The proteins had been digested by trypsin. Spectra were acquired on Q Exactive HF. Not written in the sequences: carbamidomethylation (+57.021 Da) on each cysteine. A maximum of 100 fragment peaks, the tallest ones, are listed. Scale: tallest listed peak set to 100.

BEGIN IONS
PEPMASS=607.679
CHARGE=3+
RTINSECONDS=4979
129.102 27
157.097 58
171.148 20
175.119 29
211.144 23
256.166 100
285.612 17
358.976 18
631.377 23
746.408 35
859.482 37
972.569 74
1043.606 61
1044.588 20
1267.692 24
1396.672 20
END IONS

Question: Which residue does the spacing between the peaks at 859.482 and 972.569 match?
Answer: Gap of 113.087 observed, consistent with residue mass 113.084 for leucine or isoleucine (L/I).

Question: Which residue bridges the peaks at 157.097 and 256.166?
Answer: The interval measures 99.069 and matches valine (V), residue mass 99.068.

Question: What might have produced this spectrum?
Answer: VGVVAQSHAIIDTLLER
Match probability: 99%

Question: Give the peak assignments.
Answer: a2 at 129.102, b2 at 157.097, y1 at 175.119, b3 at 256.166, y5 at 631.377, y6 at 746.408, y7 at 859.482, y8 at 972.569, y9 at 1043.606, y11 at 1267.692